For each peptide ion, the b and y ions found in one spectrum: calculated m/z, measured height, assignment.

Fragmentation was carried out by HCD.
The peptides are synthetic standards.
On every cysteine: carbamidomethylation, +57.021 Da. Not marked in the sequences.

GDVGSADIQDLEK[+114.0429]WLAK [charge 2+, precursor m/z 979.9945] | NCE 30
- 147.113:0.38 y1
- 173.056:0.07 b2
- 218.150:0.85 y2
- 272.124:0.22 b3
- 329.146:0.29 b4
- 331.234:0.60 y3
- 487.215:0.30 b6
- 517.313:0.88 y4
- 602.242:0.53 b7
- 622.835:0.05 y9²⁺
- 715.326:0.38 b8
- 721.842:0.02 b13²⁺
- 736.891:0.10 y11²⁺
- 759.451:0.59 y5
- 772.409:0.15 y12²⁺
- 814.881:0.02 b14²⁺
- 815.925:0.12 y13²⁺
- 843.384:0.08 b9
- 844.436:0.27 y14²⁺
- 888.494:0.51 y6
- 893.970:0.18 y15²⁺
- 951.484:0.03 y16²⁺
- 958.411:0.09 b10
- 1001.578:0.48 y7
- 1071.495:0.05 b11
- 1116.605:0.88 y8
- 1200.538:0.04 b12
- 1244.663:1.00 y9
- 1357.747:0.39 y10
- 1442.676:0.05 b13
- 1472.774:0.52 y11
- 1543.812:0.27 y12
- 1630.844:0.09 y13
- 1687.865:0.14 y14

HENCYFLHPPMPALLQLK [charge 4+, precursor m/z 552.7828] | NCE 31
- 147.113:0.15 y1
- 191.079:0.02 b3²⁺
- 260.197:0.22 y2
- 267.109:0.17 b2
- 381.152:0.06 b3
- 388.255:0.06 y3
- 391.760:0.23 y7²⁺
- 501.340:0.20 y4
- 541.182:0.25 b4
- 551.232:0.78 b8²⁺
- 554.333:0.04 y10²⁺
- 599.759:0.60 b9²⁺
- 614.424:0.27 y5
- 648.285:0.12 b10²⁺
- 679.405:0.02 y12²⁺
- 685.461:0.18 y6
- 704.246:0.09 b5
- 713.805:1.00 b11²⁺
- 782.513:0.26 y7
- 797.850:0.20 b13²⁺
- 851.314:0.07 b6
- 854.392:0.04 b14²⁺
- 964.398:0.20 b7
- 1101.457:0.26 b8
- 1107.659:0.04 y10

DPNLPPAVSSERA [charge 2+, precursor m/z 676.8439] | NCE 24
- 213.087:0.04 b2
- 327.130:0.28 b3
- 440.214:0.45 b4
- 457.241:0.34 y9²⁺
- 513.783:0.02 y10²⁺
- 537.267:0.03 b5
- 549.263:0.03 y5
- 619.330:0.02 y12²⁺
- 648.331:0.01 y6
- 804.425:0.01 b8
- 816.421:0.09 y8
- 913.474:1.00 y9
- 1026.558:0.04 y10
- 1140.601:0.01 y11

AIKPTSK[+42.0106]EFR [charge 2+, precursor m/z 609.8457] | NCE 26
- 185.128:0.03 b2
- 313.223:0.02 b3
- 322.187:0.03 y2
- 453.738:0.07 y7²⁺
- 517.785:0.48 y8²⁺
- 574.327:0.01 y9²⁺
- 708.367:0.02 y5
- 809.415:0.03 y6
- 897.504:0.01 b8
- 906.468:1.00 y7
- 1034.563:0.07 y8